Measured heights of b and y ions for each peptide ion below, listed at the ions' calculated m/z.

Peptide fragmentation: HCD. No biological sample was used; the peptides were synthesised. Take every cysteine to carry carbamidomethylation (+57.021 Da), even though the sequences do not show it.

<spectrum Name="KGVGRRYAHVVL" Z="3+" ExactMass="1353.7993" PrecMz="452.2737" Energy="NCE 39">
<MZ>132.102 186.124 231.170 285.192 327.712 409.243 444.762 498.315 513.291 562.825 613.859 654.416 888.516 1025.575</MZ>
<int>8.6 0.4 7.5 0.9 0.8 2.0 7.1 1.3 100.0 11.8 2.1 0.7 3.4 1.4</int>
<ion>"y(1)" "b(2)" "y(2)" "b(3)" "b(6)++" "b(7)++" "b(8)++" "b(5)" "b(9)++" "b(10)++" "y(11)++" "b(6)" "b(8)" "b(9)"</ion>
</spectrum>

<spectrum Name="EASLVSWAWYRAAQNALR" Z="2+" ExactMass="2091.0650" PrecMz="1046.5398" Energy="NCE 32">
<MZ>175.119 201.087 288.119 288.203 359.240 401.203 473.283 500.271 601.342 624.833 660.352 672.379 743.416 753.392 796.908 844.420 846.442 902.942 946.500 982.018 1030.499 1062.580 1319.697 1349.664 1420.701 1619.797 1733.839 1917.961</MZ>
<int>85.4 7.9 30.2 10.8 5.5 24.4 7.0 16.2 6.9 8.5 6.4 13.5 30.5 12.9 19.8 9.9 13.0 18.3 13.1 100.0 4.4 6.8 4.9 11.8 4.6 8.0 6.8 32.2</int>
<ion>"y(1)" "b(2)" "b(3)" "y(2)" "y(3)" "b(4)" "y(4)" "b(5)" "y(5)" "y(10)++" "y(11)++" "y(6)" "y(7)" "y(12)++" "y(13)++" "b(8)" "y(14)++" "b(16)++" "y(16)++" "y(17)++" "b(9)" "y(9)" "y(11)" "b(11)" "b(12)" "b(14)" "b(15)" "b(17)"</ion>
</spectrum>

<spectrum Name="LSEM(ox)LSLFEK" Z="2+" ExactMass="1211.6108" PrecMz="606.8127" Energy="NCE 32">
<MZ>147.113 201.123 276.155 330.166 423.224 442.233 477.201 506.755 536.308 550.271 590.285 623.340 677.317 736.424 883.459 937.470 1012.502 1099.534</MZ>
<int>36.0 46.6 34.8 12.0 60.2 12.3 19.4 6.9 34.6 10.8 4.9 100.0 4.3 81.7 50.3 1.2 38.7 60.2</int>
<ion>"y(1)" "b(2)" "y(2)" "b(3)" "y(3)" "y(7)++" "b(4)" "y(8)++" "y(4)" "y(9)++" "b(5)" "y(5)" "b(6)" "y(6)" "y(7)" "b(8)" "y(8)" "y(9)"</ion>
</spectrum>